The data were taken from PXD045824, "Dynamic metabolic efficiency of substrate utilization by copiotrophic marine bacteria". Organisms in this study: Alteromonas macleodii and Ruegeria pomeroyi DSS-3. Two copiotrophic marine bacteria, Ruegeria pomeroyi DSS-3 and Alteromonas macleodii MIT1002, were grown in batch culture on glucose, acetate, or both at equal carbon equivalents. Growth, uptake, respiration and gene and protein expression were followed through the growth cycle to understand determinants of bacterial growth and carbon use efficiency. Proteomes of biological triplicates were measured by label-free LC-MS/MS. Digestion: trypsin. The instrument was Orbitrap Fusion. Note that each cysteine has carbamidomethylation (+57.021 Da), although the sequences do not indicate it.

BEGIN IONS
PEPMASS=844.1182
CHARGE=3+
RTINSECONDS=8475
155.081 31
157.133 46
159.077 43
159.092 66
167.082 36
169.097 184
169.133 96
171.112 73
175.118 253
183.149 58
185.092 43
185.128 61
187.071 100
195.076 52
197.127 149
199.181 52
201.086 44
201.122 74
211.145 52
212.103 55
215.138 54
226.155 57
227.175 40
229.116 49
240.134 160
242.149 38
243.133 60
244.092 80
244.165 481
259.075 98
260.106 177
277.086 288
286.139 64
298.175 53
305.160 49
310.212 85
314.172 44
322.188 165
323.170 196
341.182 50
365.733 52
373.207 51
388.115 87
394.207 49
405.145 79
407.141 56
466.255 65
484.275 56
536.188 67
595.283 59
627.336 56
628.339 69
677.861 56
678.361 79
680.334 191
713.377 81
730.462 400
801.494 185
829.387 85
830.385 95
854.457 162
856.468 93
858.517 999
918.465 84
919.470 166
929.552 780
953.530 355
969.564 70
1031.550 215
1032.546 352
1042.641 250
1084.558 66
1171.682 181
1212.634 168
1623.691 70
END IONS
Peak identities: 157.133 is int LA-CO | 159.077 is int GE-CO | 167.082 is int PS-H2O | 169.097 is int AP | 169.133 is int PV-CO | 171.112 is int AV | 175.118 is y1 | 183.149 is a2 | 185.092 is int PS | 185.128 is int LA | 187.071 is int GE | 197.127 is int PV | 201.086 is int EA | 201.122 is int SL | 211.145 is b2 | 215.138 is int EL-CO | 242.149 is int LAG | 243.133 is int EL | 259.075 is int M(+15.99)E-H2O | 260.106 is int MQ | 277.086 is int M(+15.99)E | 286.139 is int VGE | 298.175 is b3 | 305.160 is y2-NH3 | 310.212 is int PVL | 314.172 is int ELA | 322.188 is y2 | 365.733 is y6 2+ | 405.145 is int QM(+15.99)E | 407.141 is int MQM(+15.99) | 484.275 is int PSLSV | 730.462 is y6 | 801.494 is y7 | 854.457 is b9 | 858.517 is y8 | 929.552 is y9 | 953.530 is b10 | 1042.641 is y10 | 1084.558 is b11 | 1171.682 is y11 | 1212.634 is b12
First choice: IPSLSVGEAVMQM(+15.99)ELAGAPVLVFR (fairly confident)
PTMs: oxidation on M13
Share of listed intensity explained: 64%
From protein: Ribosome hibernation promoting factor (hpf, Q5LWN3)
Residues: 141-164
Organism: Ruegeria pomeroyi
Measured neutral mass: 2529.333 Da